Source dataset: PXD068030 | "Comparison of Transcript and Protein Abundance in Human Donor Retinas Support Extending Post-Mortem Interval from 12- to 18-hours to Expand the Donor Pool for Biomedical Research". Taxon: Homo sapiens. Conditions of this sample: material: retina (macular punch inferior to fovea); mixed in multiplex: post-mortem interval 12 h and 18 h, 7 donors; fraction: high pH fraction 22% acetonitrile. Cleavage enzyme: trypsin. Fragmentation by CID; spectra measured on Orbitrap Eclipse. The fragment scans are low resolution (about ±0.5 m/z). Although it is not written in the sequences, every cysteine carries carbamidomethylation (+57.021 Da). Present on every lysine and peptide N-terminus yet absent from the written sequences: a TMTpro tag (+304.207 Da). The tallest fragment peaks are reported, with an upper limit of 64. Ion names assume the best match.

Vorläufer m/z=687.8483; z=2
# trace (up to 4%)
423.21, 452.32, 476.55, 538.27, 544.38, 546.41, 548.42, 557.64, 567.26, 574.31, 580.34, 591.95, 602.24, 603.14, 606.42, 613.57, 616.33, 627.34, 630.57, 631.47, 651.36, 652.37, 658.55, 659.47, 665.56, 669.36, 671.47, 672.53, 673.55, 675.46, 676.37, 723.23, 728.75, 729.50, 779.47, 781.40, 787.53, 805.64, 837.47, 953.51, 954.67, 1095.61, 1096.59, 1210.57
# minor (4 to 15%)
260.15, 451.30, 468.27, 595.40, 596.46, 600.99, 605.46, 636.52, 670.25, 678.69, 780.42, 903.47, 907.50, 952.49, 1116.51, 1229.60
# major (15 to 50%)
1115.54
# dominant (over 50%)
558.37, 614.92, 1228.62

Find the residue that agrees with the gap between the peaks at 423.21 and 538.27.
Observed difference: 115.06. Matching residue: aspartate (D). Residue mass: 115.03.

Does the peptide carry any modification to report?
No, there is none to report.

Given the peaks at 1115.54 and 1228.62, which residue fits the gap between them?
Observed difference: 113.08. Matching residue: leucine or isoleucine (L/I). Residue mass: 113.08.

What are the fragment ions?
m/z 260.15: y2
m/z 423.21: y3
m/z 538.27: y4
m/z 595.40: y5
m/z 567.26: b2
m/z 780.42: b4
m/z 837.47: b5
m/z 952.49: b6
m/z 1115.54: b7
m/z 1228.62: b8
m/z 1210.57: b8-H2O
m/z 596.46: y5+i
m/z 781.40: b4+i
m/z 953.51: b6+i
m/z 1116.51: b7+i
m/z 1229.60: b8+i

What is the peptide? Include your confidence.
DFNVGDYIQ, probability 99%

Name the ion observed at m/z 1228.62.
You are looking at b8 at m/z 1228.62, which corresponds to the first 8 residues (DFNVGDYI), charge 1+.

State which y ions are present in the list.
y2, y3, y4 and y5.

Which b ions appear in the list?
b2, b4, b5, b6, b7 and b8.

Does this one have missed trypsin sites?
No site was missed.